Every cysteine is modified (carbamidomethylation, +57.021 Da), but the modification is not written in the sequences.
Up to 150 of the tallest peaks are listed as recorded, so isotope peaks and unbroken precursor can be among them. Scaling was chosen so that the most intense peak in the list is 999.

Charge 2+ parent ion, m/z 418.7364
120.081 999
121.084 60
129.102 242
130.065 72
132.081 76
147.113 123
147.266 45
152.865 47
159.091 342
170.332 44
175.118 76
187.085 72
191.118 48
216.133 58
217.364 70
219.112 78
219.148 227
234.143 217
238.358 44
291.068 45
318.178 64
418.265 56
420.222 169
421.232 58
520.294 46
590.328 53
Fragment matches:
120.081  imm. F
121.084  imm. F+i
129.102  y1-H2O
147.113  y1
159.091  imm. W
191.118  FA-CO internal
216.133  y2-H2O
219.112  FA internal
219.148  a2
234.143  y2
318.178  b3
590.328  y5
Match: VFAVWSK [0.95]
Mods: none | Molecular formula: C42H61N9O9 | Monoisotopic mass: 835.4592 Da | Precursor error: -1.2 ppm | Intensity explained: 73% | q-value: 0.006 | Measured neutral mass: 835.458 Da | Residues the ladder does not order: V1-F2, V4-W5

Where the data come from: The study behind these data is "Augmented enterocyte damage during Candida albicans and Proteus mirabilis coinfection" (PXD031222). The study's record names Candida albicans and Proteus mirabilis HI4320. Recorded for this sample: strain: HI4320; medium: KBM cell culture medium; treatment: none (unconditioned medium); time: 5 h. The proteins were cleaved with trypsin. These spectra were measured on Q Exactive HF.